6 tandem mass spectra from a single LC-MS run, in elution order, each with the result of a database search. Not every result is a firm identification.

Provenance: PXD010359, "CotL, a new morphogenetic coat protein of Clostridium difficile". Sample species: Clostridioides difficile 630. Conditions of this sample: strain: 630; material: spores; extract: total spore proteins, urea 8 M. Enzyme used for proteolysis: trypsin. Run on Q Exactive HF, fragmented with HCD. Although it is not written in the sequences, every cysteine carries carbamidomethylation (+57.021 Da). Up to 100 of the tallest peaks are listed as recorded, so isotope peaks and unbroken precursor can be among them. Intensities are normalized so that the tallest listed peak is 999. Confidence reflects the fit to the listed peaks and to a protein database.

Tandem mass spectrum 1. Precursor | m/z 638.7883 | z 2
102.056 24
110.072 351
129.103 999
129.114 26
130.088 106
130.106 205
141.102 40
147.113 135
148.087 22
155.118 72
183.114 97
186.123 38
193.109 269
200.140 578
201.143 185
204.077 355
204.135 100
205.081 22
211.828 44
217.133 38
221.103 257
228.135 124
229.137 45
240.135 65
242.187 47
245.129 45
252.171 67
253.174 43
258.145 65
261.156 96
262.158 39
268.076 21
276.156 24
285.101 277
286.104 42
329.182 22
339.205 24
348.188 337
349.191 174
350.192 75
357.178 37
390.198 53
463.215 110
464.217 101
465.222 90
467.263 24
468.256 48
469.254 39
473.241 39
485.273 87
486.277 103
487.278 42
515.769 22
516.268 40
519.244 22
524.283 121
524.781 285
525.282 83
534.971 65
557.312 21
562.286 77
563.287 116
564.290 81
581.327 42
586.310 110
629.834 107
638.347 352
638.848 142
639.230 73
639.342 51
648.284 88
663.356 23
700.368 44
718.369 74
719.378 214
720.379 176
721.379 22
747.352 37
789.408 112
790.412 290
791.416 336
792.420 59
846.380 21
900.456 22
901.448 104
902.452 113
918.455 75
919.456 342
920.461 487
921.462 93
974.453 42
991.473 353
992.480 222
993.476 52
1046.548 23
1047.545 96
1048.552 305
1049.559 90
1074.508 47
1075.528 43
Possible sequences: {"HM(ox)PFVEENEK via the M+1 peak": "confident, 99%"}
Assigned peaks:
147.113	y1
276.156	y2
390.198	y3
519.244	y4
648.284	y5
747.352	y6
991.473	y8
285.101	b2
129.103	y1-H2O
130.088	y1-NH3
258.145	y2-H2O
974.453	y8-NH3
1074.508	y9-CH4SO
221.103	b2-CH4SO
465.222	b4-CH4SO
564.290	b5-CH4SO
102.056	immonium E
110.072	immonium H
130.106	y1-H2O isotope
286.104	b2 isotope
992.480	y8 isotope
993.476	y8 2nd isotope

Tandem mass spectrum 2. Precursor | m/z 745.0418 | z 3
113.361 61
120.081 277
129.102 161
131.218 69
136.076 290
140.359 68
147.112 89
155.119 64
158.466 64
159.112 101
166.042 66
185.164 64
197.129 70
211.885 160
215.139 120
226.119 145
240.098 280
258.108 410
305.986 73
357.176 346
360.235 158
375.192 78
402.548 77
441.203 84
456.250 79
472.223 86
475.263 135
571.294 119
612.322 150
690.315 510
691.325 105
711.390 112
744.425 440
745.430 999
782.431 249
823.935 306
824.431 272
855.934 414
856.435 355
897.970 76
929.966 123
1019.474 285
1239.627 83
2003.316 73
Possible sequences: {"SSTVFPQM(ox)VENTIAVHDGRK via the M+1 peak": "probable, 90%"}
Assigned peaks:
147.112	y1
360.235	y3
475.263	y4
612.322	y5
711.390	y6
782.431	y7
855.934	y15++
375.192	b4
129.102	y1-H2O
823.935	y15-CH4SO++
258.108	b3-H2O
357.176	b4-H2O
197.129	TI-H2O internal
215.139	TI internal
226.119	PQ internal
472.223	PQM(ox)V internal
120.081	immonium F
824.431	y15-CH4SO++ isotope
856.435	y15++ isotope

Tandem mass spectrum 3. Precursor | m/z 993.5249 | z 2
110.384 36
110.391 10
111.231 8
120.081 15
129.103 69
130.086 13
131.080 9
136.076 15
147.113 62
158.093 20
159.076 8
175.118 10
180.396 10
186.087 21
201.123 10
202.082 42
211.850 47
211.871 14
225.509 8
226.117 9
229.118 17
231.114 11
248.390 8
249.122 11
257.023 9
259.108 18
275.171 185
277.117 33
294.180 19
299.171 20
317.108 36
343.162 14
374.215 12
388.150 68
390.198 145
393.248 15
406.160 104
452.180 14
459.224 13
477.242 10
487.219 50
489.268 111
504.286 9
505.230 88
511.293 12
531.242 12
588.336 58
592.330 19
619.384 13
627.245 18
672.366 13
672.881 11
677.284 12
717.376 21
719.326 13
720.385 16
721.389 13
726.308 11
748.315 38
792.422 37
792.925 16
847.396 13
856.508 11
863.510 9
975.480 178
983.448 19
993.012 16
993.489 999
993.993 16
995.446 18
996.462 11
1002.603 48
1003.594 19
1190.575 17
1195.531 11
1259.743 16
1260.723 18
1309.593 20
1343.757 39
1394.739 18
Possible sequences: {"NSDYFVKEPGLDKVVFK via the M+1 peak": "probable, 90%"}
Assigned peaks:
147.113	y1
294.180	y2
393.248	y3
1002.603	y9
1259.743	y11
202.082	b2
317.108	b3
627.245	b5
726.308	b6
983.448	b8
129.103	y1-H2O
130.086	y1-NH3
120.081	immonium F
136.076	immonium Y

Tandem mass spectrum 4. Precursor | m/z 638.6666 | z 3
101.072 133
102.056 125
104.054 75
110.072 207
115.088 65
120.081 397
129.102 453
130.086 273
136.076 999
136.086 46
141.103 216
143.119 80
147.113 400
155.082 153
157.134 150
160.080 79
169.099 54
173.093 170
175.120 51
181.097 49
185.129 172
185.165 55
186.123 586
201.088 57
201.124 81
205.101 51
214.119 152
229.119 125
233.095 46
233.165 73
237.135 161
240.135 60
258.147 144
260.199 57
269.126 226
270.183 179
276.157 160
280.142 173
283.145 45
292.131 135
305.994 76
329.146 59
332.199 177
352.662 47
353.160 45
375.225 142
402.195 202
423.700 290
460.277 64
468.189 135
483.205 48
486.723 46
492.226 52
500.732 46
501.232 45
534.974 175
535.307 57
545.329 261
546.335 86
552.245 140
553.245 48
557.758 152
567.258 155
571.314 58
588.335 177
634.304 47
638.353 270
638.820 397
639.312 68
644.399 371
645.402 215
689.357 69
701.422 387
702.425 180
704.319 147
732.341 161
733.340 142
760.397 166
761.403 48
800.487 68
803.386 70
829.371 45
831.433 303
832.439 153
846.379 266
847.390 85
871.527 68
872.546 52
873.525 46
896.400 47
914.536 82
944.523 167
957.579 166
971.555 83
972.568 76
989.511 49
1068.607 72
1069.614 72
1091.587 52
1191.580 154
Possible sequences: {"(carb)-VHVHTNDPGNVLQEALK": "possible, 55%"}
Assigned peaks:
147.113	y1
260.199	y2
460.277	y4
588.335	y5
701.422	y6
800.487	y7
914.536	y8
971.555	y9
1068.607	y10
280.142	b2
846.379	b7
423.700	b7++
500.732	b9++
557.758	b10++
129.102	y1-H2O
130.086	y1-NH3
571.314	y5-NH3
829.371	b7-NH3
492.226	b9-NH3++
115.088	a1
269.126	PGN internal
329.146	QEA internal
353.160	HTN internal
101.072	immonium Q
102.056	immonium E
110.072	immonium H
501.232	b9++ isotope
702.425	y6 isotope
847.390	b7 isotope
1069.614	y10 isotope

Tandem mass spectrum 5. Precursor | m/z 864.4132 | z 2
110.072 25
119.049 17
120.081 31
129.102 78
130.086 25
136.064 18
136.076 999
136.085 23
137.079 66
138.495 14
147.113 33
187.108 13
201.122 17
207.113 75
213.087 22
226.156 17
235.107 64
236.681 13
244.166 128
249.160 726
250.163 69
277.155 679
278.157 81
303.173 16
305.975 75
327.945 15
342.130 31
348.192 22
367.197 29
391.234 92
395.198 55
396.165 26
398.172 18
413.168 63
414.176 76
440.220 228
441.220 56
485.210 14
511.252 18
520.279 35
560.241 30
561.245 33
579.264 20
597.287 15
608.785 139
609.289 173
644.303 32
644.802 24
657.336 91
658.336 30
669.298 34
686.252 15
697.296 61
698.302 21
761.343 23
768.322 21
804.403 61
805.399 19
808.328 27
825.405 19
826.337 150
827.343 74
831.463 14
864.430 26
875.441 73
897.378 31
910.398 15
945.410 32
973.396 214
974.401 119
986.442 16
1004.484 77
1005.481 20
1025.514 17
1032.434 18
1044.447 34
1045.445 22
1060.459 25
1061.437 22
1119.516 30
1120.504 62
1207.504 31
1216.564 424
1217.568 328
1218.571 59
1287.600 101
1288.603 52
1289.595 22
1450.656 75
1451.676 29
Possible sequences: {"YLYAPDEAFHEFPK via the M+1 peak": "confident, 99%"}
Assigned peaks:
147.113	y1
244.166	y2
391.234	y3
520.279	y4
657.336	y5
804.403	y6
875.441	y7
1004.484	y8
1119.516	y9
1216.564	y10
608.785	y10++
1287.600	y11
644.303	y11++
1450.656	y12
277.155	b2
440.220	b3
511.252	b4
129.102	y1-H2O
130.086	y1-NH3
226.156	y2-H2O
249.160	a2
207.113	YA-CO internal
213.087	PD internal
235.107	YA internal
342.130	PDE internal
348.192	LYA internal
396.165	FHE-H2O internal
413.168	APDE internal
414.176	FHE internal
485.210	EAFH internal
561.245	FHEF internal
697.296	PDEAFH internal
110.072	immonium H
120.081	immonium F
136.076	immonium Y
137.079	immonium Y isotope
250.163	a2 isotope
278.157	b2 isotope
441.220	b3 isotope
609.289	y10++ isotope
644.802	y11++ isotope
658.336	y5 isotope
698.302	PDEAFH internal isotope
1005.481	y8 isotope
1217.568	y10 isotope
1218.571	y10 2nd isotope
1288.603	y11 isotope
1289.595	y11 2nd isotope

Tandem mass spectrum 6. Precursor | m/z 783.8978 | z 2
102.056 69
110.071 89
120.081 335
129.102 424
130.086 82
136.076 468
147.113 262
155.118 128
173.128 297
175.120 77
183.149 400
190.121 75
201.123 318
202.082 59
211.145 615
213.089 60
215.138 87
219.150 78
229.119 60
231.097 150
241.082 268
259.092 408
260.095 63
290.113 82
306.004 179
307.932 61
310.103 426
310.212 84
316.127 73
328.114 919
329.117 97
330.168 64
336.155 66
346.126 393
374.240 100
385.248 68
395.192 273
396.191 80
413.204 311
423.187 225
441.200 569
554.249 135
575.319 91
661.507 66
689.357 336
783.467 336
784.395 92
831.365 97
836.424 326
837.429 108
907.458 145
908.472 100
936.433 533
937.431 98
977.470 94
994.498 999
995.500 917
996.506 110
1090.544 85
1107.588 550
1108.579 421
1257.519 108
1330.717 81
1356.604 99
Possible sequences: {"EESIISAFNSNNIK via the M+1 peak": "confident, 99%"}
Assigned peaks:
147.113	y1
374.240	y3
575.319	y5
689.357	y6
836.424	y7
907.458	y8
994.498	y9
1107.588	y10
259.092	b2
346.126	b3
129.102	y1-H2O
130.086	y1-NH3
977.470	y9-NH3
1090.544	y10-NH3
241.082	b2-H2O
328.114	b3-H2O
441.200	b4-H2O
102.056	a1
231.097	a2
173.128	SI-CO internal
201.123	SI internal
202.082	NS internal
316.127	NSN internal
330.168	ESI internal
120.081	immonium F
260.095	b2 isotope
329.117	b3-H2O isotope
837.429	y7 isotope
995.500	y9 isotope
996.506	y9 2nd isotope